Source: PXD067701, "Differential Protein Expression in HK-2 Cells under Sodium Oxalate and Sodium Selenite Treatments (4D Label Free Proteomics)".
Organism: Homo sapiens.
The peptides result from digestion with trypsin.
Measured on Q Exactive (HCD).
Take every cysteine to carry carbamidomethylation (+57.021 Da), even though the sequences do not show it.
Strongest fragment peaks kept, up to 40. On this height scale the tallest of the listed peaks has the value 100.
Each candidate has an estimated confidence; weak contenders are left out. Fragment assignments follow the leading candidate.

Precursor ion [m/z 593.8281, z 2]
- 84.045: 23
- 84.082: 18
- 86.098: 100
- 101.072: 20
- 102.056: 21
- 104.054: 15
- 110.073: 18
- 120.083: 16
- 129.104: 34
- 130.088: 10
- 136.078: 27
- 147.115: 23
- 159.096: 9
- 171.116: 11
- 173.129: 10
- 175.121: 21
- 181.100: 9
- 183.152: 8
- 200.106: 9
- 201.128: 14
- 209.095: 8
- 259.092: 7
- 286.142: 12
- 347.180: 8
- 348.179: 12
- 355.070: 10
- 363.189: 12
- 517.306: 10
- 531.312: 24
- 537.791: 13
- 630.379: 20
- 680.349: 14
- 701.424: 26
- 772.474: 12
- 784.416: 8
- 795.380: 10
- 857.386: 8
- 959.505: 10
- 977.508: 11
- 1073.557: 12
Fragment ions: 147.12: y1 +K, 517.31: y4 +LEQ, 630.38: y5 +L, 701.42: y6 +A, 772.47: y7 +A, 1073.56: y10 +GDE, 171.12: b2 +LG, 286.14: b3 +D, 129.10: y1-H2O, 130.09: y1-NH3, 84.05: imm(E-H2O), 84.08: imm(K-NH3), 86.10: imm(L/I), 101.07: imm(Q), 102.06: imm(E)
Ranking: {"LGDEAALLEQK": 0.99}
Modifications: none
Formula: C51H87N13O19
Mass error: +14.8 ppm
Bond coverage: 8 of 10
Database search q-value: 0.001
Taxon: Homo sapiens
Measured neutral mass: 1185.642 Da
Peptide ends: one end was not made by the enzyme